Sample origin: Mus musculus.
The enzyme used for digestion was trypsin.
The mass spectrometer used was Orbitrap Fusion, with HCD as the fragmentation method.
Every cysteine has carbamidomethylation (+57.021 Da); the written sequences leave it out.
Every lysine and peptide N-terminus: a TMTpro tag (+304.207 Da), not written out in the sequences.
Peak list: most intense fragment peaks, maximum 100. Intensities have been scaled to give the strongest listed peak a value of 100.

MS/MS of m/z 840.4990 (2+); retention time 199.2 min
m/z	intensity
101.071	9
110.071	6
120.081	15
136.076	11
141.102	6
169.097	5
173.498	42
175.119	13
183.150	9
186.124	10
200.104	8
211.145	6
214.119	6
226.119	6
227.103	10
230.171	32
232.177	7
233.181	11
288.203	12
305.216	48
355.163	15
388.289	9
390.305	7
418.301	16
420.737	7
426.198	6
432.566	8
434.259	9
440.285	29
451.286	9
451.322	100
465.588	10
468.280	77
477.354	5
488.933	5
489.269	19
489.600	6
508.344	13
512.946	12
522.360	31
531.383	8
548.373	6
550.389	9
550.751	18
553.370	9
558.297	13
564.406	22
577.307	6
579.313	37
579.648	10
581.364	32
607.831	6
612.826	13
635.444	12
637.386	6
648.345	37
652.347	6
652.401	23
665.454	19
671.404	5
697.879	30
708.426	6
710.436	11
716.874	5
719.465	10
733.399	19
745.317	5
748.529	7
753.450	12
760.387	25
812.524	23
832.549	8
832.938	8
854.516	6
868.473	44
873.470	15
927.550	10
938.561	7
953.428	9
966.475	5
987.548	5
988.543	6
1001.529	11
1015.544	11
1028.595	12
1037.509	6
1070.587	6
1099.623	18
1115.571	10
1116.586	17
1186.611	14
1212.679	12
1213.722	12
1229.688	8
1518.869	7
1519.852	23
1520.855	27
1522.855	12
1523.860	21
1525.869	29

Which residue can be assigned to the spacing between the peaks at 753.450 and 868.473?
They sit 115.023 apart, and that matches aspartate (D) (residue mass 115.027).

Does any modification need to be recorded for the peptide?
None.

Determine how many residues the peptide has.
Its length is 9 residues.

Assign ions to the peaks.
y1 +K: 451.322
y2 +L: 564.406
y3 +T: 665.454
y4 +F: 812.524
y5 +D: 927.550
y6 +T: 1028.595
b1 +Y: 468.280
b2 +I: 581.364
b3 +A: 652.401
b4 +T: 753.450
b5 +D: 868.473
b6 +F: 1015.544
b7 +T: 1116.586
b8 +L: 1229.688
a1: 440.285
a2: 553.370
a6: 987.548
imm F: 120.081
imm Y: 136.076
tag ion: 305.216

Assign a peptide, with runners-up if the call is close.
YIATDFTLK, probability 0.99

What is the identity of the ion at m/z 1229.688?
The peak at m/z 1229.688 comes from b8, that is, the first 8 residues (YIATDFTL), charge 1+.

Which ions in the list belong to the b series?
b1, b2, b3, b4, b5, b6, b7 and b8.

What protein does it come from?
Nardilysin (Nrdc, Q8BHG1), residues 673 to 681.